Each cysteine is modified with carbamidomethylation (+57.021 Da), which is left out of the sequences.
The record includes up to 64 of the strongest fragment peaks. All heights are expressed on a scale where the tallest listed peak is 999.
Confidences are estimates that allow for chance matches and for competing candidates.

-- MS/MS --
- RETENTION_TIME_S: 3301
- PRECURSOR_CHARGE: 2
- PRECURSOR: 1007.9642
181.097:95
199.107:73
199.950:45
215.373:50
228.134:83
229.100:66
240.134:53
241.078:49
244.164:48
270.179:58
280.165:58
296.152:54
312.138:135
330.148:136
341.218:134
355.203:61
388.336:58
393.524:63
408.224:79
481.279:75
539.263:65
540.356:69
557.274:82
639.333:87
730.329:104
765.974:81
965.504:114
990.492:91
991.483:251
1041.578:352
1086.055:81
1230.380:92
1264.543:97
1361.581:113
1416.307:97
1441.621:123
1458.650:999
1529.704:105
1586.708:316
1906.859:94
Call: MPTVGAPPGGCTSYLMYGR
Confidence in the match: 0.90
Competing matches: none in contention
Chemical formula: C87H135N23O26S3
Precursor mass error: +1.4 ppm
Matched intensity: 48%
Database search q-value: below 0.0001
Protein: Cyclic nucleotide-binding domain-containing protein (LMXM_08_29_1040, E9ALW8)
Residues: 765-783
Taxon: Leishmania mexicana
Neutral mass: 2013.914 Da
Stretches of unproven order: M1-P2, G5-A6, G9-Y14, L15-R19
Fragment matches: [(639.333, "y5+"), (1264.543, "y11+"), (1458.650, "y13+"), (1586.708, "y15+"), (229.100, "b2+"), (330.148, "b3+"), (557.274, "b6+"), (1441.621, "y13-NH3+"), (312.138, "b3-H2O+"), (539.263, "b6-H2O+"), (181.097, "int. PT-H2O"), (199.107, "int. PT"), (228.134, "int. VGA")]

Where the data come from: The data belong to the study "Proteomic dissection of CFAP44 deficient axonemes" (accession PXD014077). The sample originates from Leishmania mexicana MHOM/GT/2001/U1103. Conditions of this sample: strain: MHOM/GT/2001/U1103 Cas9 T7; material: flagellar skeletons (axonemes) of promastigotes; genotype: parental (Cas9 T7); extract: detergent- and salt-insoluble flagellar skeleton fraction. The digesting enzyme was trypsin. The instrument was Q Exactive, and the fragmentation method was HCD.